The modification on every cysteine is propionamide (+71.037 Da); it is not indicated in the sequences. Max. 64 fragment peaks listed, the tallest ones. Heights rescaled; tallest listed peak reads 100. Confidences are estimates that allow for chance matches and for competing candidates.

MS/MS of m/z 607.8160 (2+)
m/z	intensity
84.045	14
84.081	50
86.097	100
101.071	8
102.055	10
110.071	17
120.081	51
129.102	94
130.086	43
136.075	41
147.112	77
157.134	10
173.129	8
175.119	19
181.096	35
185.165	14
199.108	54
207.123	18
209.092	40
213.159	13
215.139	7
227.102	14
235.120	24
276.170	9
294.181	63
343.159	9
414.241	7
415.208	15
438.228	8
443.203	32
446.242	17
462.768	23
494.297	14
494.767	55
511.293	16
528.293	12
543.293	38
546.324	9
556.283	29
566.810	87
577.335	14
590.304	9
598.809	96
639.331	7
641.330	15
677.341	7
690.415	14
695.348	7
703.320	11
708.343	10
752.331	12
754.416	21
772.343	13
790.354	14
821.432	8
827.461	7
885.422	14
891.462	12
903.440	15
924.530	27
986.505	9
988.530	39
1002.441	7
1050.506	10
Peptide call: EPPHLM(ox)SIFK (prob. 0.99)
Modified residues: oxidation on M6
Theoretical neutral mass: 1213.6165 Da
Share of listed intensity explained: 74%
Backbone bonds with an ion: 8 of 9
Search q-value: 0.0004
Protein: Villin-1 (VIL1, Q3SZP7)
Protein positions: 484-493
Taxon: Bos taurus
Measured neutral mass: 1213.617 Da
Matched peaks:
147.112 y1
294.181 y2
494.297 y4
641.330 y5
754.416 y6
446.242 y7++
988.530 y8
494.767 y8++
543.293 y9++
227.102 b2
129.102 y1-H2O
130.086 y1-NH3
276.170 y2-H2O
577.335 y5-CH4SO
690.415 y6-CH4SO
414.241 y7-CH4SO++
924.530 y8-CH4SO
462.768 y8-CH4SO++
511.293 y9-CH4SO++
209.092 b2-H2O
443.203 b4-H2O
556.283 b5-H2O
703.320 b6-H2O
790.354 b7-H2O
903.440 b8-H2O
1050.506 b9-H2O
102.055 a1
199.108 a2
598.809 precursor-H2O++
207.123 internal PH-CO
235.120 internal PH
695.348 internal PHLM(ox)SI
84.045 E-H2O immonium
84.081 K-NH3 immonium
86.097 L/I immonium
110.071 H immonium
120.081 F immonium

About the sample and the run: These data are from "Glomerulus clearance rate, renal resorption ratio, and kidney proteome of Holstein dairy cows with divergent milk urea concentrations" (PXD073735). Sample origin: Bos taurus. Sample details: strain: German Holstein; material: kidney cortex and medulla; medium: total mixed ration, 15% crude protein. Proteins were digested with trypsin. Analysis was carried out on Q Exactive HF.